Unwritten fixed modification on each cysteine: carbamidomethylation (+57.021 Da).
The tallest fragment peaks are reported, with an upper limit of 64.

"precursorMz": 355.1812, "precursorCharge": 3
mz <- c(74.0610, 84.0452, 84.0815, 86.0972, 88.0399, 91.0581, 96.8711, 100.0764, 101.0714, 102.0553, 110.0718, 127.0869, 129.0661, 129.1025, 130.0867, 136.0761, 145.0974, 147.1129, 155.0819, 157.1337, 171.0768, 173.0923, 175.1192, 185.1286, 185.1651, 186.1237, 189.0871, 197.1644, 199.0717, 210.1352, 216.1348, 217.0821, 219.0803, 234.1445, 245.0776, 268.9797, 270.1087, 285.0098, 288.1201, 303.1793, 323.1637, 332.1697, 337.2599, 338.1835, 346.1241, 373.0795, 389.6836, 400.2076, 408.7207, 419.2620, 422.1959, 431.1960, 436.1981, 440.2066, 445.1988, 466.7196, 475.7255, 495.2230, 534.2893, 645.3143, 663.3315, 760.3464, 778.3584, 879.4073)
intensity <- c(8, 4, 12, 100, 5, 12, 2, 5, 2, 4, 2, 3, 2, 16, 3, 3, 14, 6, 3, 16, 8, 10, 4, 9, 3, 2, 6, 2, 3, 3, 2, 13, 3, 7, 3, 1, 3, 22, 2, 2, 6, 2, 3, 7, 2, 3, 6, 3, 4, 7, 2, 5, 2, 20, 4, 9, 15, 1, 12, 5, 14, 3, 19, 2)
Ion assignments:
  147.11 y1 +K
  74.06 y1++
  234.14 y2 +S
  419.26 y4 +GK
  210.14 y4++
  534.29 y5 +N(+0.98)
  663.33 y6 +E
  332.17 y6++
  778.36 y7 +D
  389.68 y7++
  879.41 y8 +T
  440.21 y8++
  475.73 y9++ +A
  185.13 b2 +IA
  129.10 y1-H2O
  130.09 y1-NH3
  216.13 y2-H2O
  323.16 y6-H2O++
  760.35 y7-H2O
  466.72 y9-H2O++
  157.13 a2
  145.10 internal AT-CO
  155.08 internal AT-H2O
  173.09 internal AT
  186.12 internal GK
  189.09 internal TD-CO
  199.07 internal TD-H2O
  217.08 internal TD
  245.08 internal DE
  270.11 internal ATD-H2O
  288.12 internal ATD
  346.12 internal TDE
  84.05 imm(E-H2O)
  84.08 imm(K-NH3)
  86.10 imm(L/I)
  88.04 imm(D)
  102.06 imm(E)
Ranking:
* IATDEN(+0.98)GKSK [99%]
PTMs: deamidation on N6
Formula: C43H74N12O19
Calculated mass: 1062.5193 Da
Bond coverage: 8 of 9
From protein: Polyadenylate-binding protein, cytoplasmic and nuclear (PAB1, P04147)
Organism: Saccharomyces cerevisiae

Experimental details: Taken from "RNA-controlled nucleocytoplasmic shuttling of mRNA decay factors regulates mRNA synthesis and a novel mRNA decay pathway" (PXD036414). The sample under study is from Saccharomyces cerevisiae. Sample details: treatment: anti-FLAG pull-down (bait Xrn1-FLAG); extract: SDS-PAGE in-gel tryptic digest. The sample was digested using trypsin. Instrument and fragmentation method: Q Exactive, HCD.